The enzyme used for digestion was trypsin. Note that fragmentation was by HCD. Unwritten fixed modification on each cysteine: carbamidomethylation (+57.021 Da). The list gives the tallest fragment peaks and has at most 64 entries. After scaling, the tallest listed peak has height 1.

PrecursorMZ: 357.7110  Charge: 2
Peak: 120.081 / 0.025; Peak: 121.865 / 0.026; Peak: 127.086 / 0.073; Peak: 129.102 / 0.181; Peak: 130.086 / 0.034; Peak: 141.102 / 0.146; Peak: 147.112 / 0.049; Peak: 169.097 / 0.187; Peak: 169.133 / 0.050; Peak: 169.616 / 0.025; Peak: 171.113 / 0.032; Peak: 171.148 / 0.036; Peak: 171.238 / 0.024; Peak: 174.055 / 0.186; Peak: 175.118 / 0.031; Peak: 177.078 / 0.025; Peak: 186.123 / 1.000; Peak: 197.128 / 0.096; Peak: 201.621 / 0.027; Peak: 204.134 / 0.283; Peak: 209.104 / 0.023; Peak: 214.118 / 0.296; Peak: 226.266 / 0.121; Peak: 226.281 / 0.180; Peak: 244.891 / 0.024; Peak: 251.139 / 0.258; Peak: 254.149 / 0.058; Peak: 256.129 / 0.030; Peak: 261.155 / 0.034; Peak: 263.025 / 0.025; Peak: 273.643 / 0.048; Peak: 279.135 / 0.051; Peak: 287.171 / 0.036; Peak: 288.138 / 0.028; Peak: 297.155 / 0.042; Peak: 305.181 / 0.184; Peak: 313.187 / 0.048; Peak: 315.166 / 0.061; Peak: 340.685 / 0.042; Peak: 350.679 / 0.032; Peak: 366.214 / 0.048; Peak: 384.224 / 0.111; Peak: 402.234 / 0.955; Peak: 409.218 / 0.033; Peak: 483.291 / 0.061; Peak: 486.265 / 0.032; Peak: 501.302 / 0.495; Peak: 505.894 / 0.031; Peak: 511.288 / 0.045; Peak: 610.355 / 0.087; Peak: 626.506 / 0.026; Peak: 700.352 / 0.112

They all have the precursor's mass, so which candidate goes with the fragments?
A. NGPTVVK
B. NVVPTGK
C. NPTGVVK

The answer is B. How many b and y ions does each candidate match? 1 for A, 9 for B and 1 for C.

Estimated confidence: 0.99
Peak annotations: 147.112 [y1], 204.134 [y2], 305.181 [y3], 402.234 [y4], 201.621 [y4++], 501.302 [y5], 214.118 [b2], 313.187 [b3], 511.288 [b5], 129.102 [y1-H2O], 130.086 [y1-NH3], 287.171 [y3-H2O], 384.224 [y4-H2O], 483.291 [y5-H2O], 186.123 [a2], 169.133 [int. VP-CO], 197.128 [int. VP], 256.129 [int. PTG]